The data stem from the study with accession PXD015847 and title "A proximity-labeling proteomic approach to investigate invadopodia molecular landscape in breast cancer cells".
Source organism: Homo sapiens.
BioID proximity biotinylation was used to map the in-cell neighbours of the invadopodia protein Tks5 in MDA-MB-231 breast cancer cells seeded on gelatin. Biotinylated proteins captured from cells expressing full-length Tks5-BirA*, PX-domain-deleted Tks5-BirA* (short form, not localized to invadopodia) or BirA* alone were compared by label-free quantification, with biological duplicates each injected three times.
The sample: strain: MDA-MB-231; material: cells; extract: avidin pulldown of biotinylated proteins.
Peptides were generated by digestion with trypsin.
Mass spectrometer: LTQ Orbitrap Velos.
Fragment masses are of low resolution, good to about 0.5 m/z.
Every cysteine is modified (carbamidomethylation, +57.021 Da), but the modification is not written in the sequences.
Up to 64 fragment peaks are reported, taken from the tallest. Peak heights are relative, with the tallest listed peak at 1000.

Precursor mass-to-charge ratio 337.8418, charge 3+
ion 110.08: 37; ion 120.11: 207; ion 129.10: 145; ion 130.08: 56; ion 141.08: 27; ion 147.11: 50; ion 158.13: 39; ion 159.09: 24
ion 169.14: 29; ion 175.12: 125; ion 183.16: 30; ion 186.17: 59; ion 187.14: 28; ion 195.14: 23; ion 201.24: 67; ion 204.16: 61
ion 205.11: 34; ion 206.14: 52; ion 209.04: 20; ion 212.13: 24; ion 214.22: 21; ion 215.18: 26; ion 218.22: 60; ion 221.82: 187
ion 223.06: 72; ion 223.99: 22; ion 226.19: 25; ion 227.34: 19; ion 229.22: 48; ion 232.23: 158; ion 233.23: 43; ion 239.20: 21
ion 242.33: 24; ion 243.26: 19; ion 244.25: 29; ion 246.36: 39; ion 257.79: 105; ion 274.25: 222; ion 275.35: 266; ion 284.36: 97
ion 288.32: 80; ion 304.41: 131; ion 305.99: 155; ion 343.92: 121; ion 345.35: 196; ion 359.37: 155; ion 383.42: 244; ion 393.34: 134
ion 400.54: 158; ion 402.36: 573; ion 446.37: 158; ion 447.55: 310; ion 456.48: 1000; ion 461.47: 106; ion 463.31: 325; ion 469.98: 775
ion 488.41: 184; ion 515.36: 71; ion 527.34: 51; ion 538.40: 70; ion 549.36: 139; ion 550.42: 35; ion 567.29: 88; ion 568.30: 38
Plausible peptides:
#1 M[+15.9949]FPAM[+15.9949]RVK (prob. 80%)
Precursor neutral mass: 1010.504 Da
Peak annotations: 147.11 y1+, 246.36 y2+, 402.36 y3+, 549.36 y4+, 275.35 y4++, 359.37 y6++, 463.31 b4+, 232.23 b4++, 305.99 b5++, 129.10 y1-H2O+, 120.11 F immonium, 550.42 y4+ M+1